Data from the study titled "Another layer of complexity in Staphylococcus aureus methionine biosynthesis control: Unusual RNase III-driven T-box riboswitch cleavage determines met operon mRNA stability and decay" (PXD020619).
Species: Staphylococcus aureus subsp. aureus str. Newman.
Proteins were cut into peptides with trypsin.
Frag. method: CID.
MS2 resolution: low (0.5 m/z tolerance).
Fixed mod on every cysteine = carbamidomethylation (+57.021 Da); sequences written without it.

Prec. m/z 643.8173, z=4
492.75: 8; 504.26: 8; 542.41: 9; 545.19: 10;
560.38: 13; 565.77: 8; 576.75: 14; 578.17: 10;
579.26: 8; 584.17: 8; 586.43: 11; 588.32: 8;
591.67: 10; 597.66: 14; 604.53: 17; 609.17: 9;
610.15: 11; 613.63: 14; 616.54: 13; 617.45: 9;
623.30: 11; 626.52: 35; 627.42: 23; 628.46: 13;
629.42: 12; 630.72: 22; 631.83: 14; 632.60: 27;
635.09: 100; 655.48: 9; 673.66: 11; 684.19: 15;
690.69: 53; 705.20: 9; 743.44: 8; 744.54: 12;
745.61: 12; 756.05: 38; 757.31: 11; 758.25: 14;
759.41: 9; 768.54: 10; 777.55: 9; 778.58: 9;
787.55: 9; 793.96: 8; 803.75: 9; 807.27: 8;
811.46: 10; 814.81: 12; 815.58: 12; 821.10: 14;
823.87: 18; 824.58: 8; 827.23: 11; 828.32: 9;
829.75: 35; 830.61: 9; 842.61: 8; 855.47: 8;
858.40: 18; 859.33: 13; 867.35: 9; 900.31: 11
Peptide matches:
- DREQVVSTFMGNGLAIPHGTDEAK (90%)
Monoisotopic mass: 2571.2388 Da; Mass error: +0.5 ppm; Intensity explained: 15%; Backbone bonds with an ion: 4 of 23; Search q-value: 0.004; Protein: Mannitol-specific phosphotransferase enzyme IIA component (mtlF, P0A0D7); Residues: 46-69; Organism: Staphylococcus aureus; Precursor neutral mass: 2571.240 Da; Residues the ladder does not order: D1-T8, G11-P17, H18-K24
Explained peaks:
757.31 → y7
690.69 → y14++
756.05 → y15++
829.75 → y16++